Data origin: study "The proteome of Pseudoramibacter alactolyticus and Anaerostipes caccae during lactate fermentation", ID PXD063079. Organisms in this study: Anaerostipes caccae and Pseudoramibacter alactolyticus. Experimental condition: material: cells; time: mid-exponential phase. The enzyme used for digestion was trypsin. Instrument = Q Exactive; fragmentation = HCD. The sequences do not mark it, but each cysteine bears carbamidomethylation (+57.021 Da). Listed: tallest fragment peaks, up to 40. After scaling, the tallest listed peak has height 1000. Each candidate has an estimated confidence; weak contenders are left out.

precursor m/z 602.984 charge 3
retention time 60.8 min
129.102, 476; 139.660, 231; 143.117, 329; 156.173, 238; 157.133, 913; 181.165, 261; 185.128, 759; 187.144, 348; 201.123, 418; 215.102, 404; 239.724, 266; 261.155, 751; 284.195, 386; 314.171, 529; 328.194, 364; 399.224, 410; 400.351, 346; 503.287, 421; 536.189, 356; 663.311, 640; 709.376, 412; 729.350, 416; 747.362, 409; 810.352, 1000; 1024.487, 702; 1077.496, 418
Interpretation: LAVVDLTATIM[+15.9949]CLENK
Probability: 0.90
Modifications: oxidation on M11
Calculated mass: 1805.9267 Da
Matched intensity: 61%
Backbone bonds with an ion: 7 of 15
Precursor neutral mass: 1805.930 Da
Stretches of unproven order: L1-A2, V4-A8, T9-I10, L13-E14, N15-K16
Explained peaks: 261.155 (y2), 503.287 (y4), 663.311 (y5), 810.352 (y6), 1024.487 (y8), 185.128 (b2), 284.195 (b3), 129.102 (y1-H2O), 1077.496 (y9-H2O), 157.133 (a2), 215.102 (internal-VD), 314.171 (internal-VVD)